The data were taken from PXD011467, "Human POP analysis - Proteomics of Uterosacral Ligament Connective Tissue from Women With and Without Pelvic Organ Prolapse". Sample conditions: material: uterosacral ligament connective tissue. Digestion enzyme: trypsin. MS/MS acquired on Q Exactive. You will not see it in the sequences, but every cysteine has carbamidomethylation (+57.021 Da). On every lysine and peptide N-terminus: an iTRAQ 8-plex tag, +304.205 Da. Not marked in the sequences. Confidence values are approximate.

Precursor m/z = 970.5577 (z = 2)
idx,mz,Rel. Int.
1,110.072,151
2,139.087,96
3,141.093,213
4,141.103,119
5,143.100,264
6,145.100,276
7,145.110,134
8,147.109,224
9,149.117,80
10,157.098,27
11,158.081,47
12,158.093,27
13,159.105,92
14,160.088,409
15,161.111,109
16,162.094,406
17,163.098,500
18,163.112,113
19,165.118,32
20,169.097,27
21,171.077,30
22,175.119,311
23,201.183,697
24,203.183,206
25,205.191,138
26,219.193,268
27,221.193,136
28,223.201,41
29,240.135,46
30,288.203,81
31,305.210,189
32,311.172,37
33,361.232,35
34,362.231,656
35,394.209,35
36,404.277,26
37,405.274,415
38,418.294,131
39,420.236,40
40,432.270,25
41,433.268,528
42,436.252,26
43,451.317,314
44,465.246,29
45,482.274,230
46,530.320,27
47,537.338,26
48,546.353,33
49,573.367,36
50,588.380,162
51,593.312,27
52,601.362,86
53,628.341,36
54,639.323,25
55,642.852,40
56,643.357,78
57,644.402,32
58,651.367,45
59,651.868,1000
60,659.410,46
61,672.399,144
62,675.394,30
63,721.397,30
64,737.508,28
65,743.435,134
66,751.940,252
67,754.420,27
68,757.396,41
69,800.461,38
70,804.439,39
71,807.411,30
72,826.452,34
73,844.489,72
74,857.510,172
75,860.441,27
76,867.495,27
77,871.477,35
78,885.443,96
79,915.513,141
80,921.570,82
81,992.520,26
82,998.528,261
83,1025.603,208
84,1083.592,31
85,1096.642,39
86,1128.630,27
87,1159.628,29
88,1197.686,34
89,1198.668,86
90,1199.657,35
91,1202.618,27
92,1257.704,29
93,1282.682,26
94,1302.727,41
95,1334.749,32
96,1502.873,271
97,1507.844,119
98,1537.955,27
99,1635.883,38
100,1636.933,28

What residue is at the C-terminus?
Lysine, i.e. K.

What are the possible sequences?
GAPAAATAPAPTAHK
Estimated confidence: 99%
Could also be: nothing close

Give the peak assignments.
H immonium 110.07
APA internal 240.14
whole tag 305.21
APAA internal 311.17
b1 362.23
a2 405.27
b2 433.27
y1 451.32
b3 530.32
a4 573.37
y2 588.38
b4 601.36
a5 644.40
y3 659.41
b5 672.40
b6 743.44
y13++ 754.42
b7 844.49
y5 857.51
b8 915.51
y7 1025.60
b10 1083.59
y8 1096.64
y9 1197.69
b13-H2O 1334.75
y13 1507.84

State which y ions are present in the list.
y1, y2, y3, y5, y7, y8, y9 and y13.

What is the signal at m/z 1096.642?
What appears at m/z 1096.642 is y8, namely the last 8 residues (APAPTAHK), charge 1+.

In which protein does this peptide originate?
Histone H1.10 (H1-10, Q92522), residues 129 to 143.